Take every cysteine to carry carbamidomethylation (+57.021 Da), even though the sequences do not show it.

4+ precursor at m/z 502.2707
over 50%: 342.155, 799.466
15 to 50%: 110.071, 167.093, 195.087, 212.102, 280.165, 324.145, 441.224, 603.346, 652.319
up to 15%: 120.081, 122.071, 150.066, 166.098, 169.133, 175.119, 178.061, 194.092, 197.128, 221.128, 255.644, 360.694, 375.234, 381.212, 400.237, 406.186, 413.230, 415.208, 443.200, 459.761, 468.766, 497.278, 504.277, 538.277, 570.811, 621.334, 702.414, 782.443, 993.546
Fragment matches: imm(H) = 110.071, imm(F) = 120.081, a2+ = 167.093, internal VP-CO = 169.133, y1+ = 175.119, b2+ = 195.087, internal VP = 197.128, internal PN = 212.102, b3-H2O+ = 324.145, b3+ = 342.155, y3+ = 375.234, y7++ = 400.237, a4+ = 413.230, b4+ = 441.224, internal TFGH = 443.200, y8-H2O++ = 459.761, y8++ = 468.766, y9++ = 497.278, y4+ = 504.277, b5+ = 538.277, y10++ = 570.811, y5+ = 603.346, y11++ = 621.334, b6+ = 652.319, y6+ = 702.414, y7-NH3+ = 782.443, y7+ = 799.466, y9+ = 993.546
Top candidate: GHFVPNITFGHPVVESLR
Reliability: 99%
Modifications: none; Bond coverage: 15 of 17; Measured neutral mass: 2005.054 Da; Order taken from the database: G1-H2, S16-L17

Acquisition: Sample from Homo sapiens. Ions fragmented via HCD.